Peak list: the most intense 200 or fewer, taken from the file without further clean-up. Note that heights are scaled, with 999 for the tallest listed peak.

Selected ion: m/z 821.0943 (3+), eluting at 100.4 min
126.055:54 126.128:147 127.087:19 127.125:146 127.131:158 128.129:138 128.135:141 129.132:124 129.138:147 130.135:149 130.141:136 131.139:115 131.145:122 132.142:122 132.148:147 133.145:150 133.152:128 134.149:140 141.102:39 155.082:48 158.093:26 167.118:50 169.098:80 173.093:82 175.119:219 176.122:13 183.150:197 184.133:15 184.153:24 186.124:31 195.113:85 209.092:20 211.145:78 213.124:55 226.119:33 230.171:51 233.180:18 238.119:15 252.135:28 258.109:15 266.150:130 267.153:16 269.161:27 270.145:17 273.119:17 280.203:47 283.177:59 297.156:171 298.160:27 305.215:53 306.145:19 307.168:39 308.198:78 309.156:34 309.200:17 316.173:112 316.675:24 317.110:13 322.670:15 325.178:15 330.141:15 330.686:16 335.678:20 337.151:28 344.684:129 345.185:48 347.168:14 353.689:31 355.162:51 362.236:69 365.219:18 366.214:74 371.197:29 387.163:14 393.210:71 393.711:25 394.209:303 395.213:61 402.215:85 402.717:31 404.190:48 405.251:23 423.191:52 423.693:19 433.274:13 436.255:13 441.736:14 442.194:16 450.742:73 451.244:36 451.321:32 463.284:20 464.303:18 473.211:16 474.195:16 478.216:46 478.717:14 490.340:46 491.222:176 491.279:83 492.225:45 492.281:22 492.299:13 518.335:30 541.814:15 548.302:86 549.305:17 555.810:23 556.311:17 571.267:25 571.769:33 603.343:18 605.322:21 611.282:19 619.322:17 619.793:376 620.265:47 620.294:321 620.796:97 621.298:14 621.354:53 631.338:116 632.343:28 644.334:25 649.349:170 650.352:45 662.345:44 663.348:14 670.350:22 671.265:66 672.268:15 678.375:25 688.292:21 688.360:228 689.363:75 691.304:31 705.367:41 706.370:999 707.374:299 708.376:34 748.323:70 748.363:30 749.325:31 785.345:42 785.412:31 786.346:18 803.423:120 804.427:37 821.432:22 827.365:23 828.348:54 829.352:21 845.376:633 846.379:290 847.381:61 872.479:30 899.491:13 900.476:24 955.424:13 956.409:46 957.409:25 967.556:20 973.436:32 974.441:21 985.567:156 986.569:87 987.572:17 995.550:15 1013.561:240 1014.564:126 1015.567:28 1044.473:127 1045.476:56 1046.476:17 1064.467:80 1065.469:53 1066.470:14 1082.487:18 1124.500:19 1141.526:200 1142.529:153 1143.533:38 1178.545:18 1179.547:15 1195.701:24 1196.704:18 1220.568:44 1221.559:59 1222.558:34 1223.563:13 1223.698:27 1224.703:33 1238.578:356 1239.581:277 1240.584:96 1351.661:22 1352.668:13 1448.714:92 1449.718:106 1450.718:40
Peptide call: [TMTpro]-GEGTGPPLPLPPAQPGAESGGDR
P(correct): 99%
Chemical formula: C100[13C]7H170N28[15N]2O36
Error: +1.7 ppm
Share of listed intensity explained: 84%
Bond coverage: 21 of 22
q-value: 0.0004
From protein: ATPase family AAA domain-containing protein 3A (Atad3a, Q3KRE0)
Species: Rattus norvegicus
Order not fixed by the main ion series: G21-D22
Fragment assignments:
tag reporter	126.128
int. GP-28	127.087
tag reporter	127.125
tag reporter	127.131
tag reporter	128.129
tag reporter	128.135
tag reporter	129.132
tag reporter	129.138
tag reporter	130.135
tag reporter	130.141
tag reporter	131.139
tag reporter	131.145
tag reporter	132.142
tag reporter	132.148
tag reporter	133.145
tag reporter	133.152
tag reporter	134.149
int. PA-28	141.102
int. GP	155.082
y1-17	158.093
int. PP-28	167.118
int. PA	169.098
y1	175.119
y1+i	176.122
int. PL-28	183.150
int. PL-28+i	184.153
int. PP	195.113
int. PL	211.145
int. QP	226.119
int. GPP	252.135
int. GAE	258.109
int. PPA	266.150
int. PPA+i	267.153
y2-17	273.119
int. PAQ	297.156
int. PAQ+i	298.160
cleaved tag	305.215
int. PPL	308.198
int. PPL+i	309.200
int. SGGD	317.110
y3-17	330.141
y7-18^2	337.151
y3	347.168
int. PGAE	355.162
b1	362.236
int. GPPL	365.219
y4-17	387.163
int. PPAQ	394.209
int. PPAQ+i	395.213
y4	404.190
int. PPLP	405.251
y9^2	423.191
y9^2+i	423.693
int. PGAES	442.194
a2	463.284
y5-18	473.211
y5-17	474.195
y10-18^2	478.216
y10-18^2+i	478.717
y5	491.222
b2	491.279
y5+i	492.225
b2+i	492.281
int. PPLPL	518.335
b3	548.302
b3+i	549.305
y12^2	571.267
y12^2+i	571.769
y13-17^2	611.282
y13^2	619.793
y6	620.265
y13^2+i	620.294
y13^2+2i	620.796
y13^2+3i	621.298
a4	621.354
b4-18	631.338
b4-18+i	632.343
b4	649.349
b4+i	650.352
a5	678.375
b5-18	688.360
b5-18+i	689.363
y7	691.304
b5	706.370
b5+i	707.374
b5+2i	708.376
y8	748.323
y8+i	749.325
b6-18	785.412
b6	803.423
b6+i	804.427
y9-18	827.365
y9-17	828.348
y9-17+i	829.352
y9	845.376
y9+i	846.379
y9+2i	847.381
a7	872.479
b7	900.476
y10-18	955.424
y10-17	956.409
y10-17+i	957.409
y10	973.436
y10+i	974.441
a8	985.567
a8+i	986.569
a8+2i	987.572
b8-18	995.550
b8	1013.561
b8+i	1014.564
b8+2i	1015.567
y11	1044.473
y11+i	1045.476
y11+2i	1046.476
y12-17	1124.500
y12	1141.526
y12+i	1142.529
y12+2i	1143.533
a10	1195.701
a10+i	1196.704
y13-18	1220.568
y13-17	1221.559
y13-17+i	1222.558
y13-17+2i	1223.563
b10	1223.698
b10+i	1224.703
y13	1238.578
y13+i	1239.581
y13+2i	1240.584
y14	1351.661
y14+i	1352.668
y15	1448.714
y15+i	1449.718
y15+2i	1450.718

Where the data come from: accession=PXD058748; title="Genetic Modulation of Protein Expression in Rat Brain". This one is from Rattus norvegicus. The sample: material: whole brain. For digestion, trypsin was used. Instrument = Orbitrap Fusion; fragmentation = HCD.